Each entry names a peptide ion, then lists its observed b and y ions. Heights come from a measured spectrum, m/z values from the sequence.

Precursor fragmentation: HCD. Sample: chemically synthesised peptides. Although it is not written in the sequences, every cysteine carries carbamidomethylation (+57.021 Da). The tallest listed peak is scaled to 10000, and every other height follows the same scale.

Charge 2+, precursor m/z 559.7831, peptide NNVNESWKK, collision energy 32
791.405   10000 <y6>
229.093   9702 <b2>
890.473   6401 <y7>
328.162   3000 <b3>
147.113   2400 <y1>
502.762   2300 <y8^2>
548.319   2200 <y4>
275.208   2000 <y2>
677.362   1801 <y5>
445.740   800 <y7^2>
461.287   800 <y3>
1004.516   700 <y8>
571.247   400 <b5>
442.204   300 <b4>
396.206   200 <y6^2>
658.279   200 <b6>

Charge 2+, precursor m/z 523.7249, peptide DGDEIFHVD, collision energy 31
517.241   10000 <y4>
370.172   7700 <y3>
288.083   7598 <b3>
173.056   6899 <b2>
630.325   6499 <y5>
759.367   3301 <y6>
931.416   3301 <y8>
874.394   3000 <y7>
417.125   2500 <b4>
134.045   1200 <y1>
233.113   1200 <y2>
530.209   1000 <b5>
407.672   600 <b7^2>
814.337   600 <b7>
913.405   500 <b8>

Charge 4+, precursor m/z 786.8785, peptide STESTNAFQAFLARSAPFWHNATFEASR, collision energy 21
943.128   10000 <y25^3>
986.142   8667 <y26^3>
818.742   7002 <y21^3>
880.435   7002 <y23^3>
914.117   5000 <y24^3>
189.087   4666 <b2>
842.421   4333 <y22^3>
769.719   2333 <y20^3>
318.130   2000 <b3>
731.847   1666 <y12^2>
405.162   1333 <b4>
691.289   1000 <b7>
703.354   1000 <y18^3>
727.033   1000 <y19^3>
781.384   667 <y7>
895.427   667 <y8>
938.109   667 <b25^3>
506.209   333 <b5>
620.252   333 <b6>
654.331   333 <y17^3>

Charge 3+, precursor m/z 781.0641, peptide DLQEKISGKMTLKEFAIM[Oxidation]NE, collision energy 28
262.103   10000 <y2>
1040.544   7222 <b18^2>
967.027   6665 <b17^2>
910.485   6113 <b16^2>
409.139   5557 <y3>
727.398   4443 <b6>
148.060   3889 <y1>
229.118   3889 <b2>
874.966   3889 <b15^2>
357.177   3333 <b3>
486.219   2778 <b4>
614.314   1666 <b5>
672.863   1666 <b12^2>
801.432   1666 <b14^2>
500.277   1111 <b9^2>
522.223   1111 <y4>
565.797   1111 <b10^2>
736.911   1111 <b13^2>

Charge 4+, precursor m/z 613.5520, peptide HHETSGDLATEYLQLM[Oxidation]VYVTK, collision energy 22
589.757   10000 <b11^2>
671.289   10000 <b12^2>
869.480   9600 <y7>
474.712   8398 <b9^2>
439.194   7598 <b8^2>
756.396   6802 <y6>
997.539   6802 <y8>
764.296   5200 <b7>
791.860   4800 <b14^2>
382.652   4399 <b7^2>
510.292   3999 <y4>
525.236   3999 <b10^2>
435.244   3601 <y7^2>
727.831   3601 <b13^2>
752.392   3601 <y12^2>
248.160   3201 <y2>
485.556   2800 <b13^3>
637.347   2800 <y10^2>
787.910   2800 <y13^2>
347.229   2400 <y3>
499.273   2400 <y8^2>
877.380   2400 <b8>
555.815   2000 <y9^2>
609.361   2000 <y5>
1110.623   2000 <y9>
921.920   1600 <b16^2>
948.417   1600 <b9>
447.862   1200 <b12^3>
528.243   1200 <b14^3>
701.868   1200 <y11^2>
971.454   1200 <b17^2>
147.113   800 <y1>
565.937   800 <b15^3>
1178.507   800 <b11>
614.949   400 <b16^3>
702.326   400 <b18^3>
848.402   400 <b15^2>

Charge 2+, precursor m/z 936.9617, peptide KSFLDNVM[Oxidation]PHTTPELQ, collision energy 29
486.256   10000 <y4>
147.076   5400 <y1>
260.160   4900 <y2>
922.463   4199 <y8>
863.927   3301 <b15^2>
807.385   3101 <b14^2>
591.314   2300 <b5>
1387.667   2300 <b12>
587.304   1801 <y5>
951.460   1801 <b8>
804.425   1700 <b7>
476.287   1100 <b4>
694.337   1100 <b12^2>
643.814   900 <b11^2>
1397.637   900 <y12>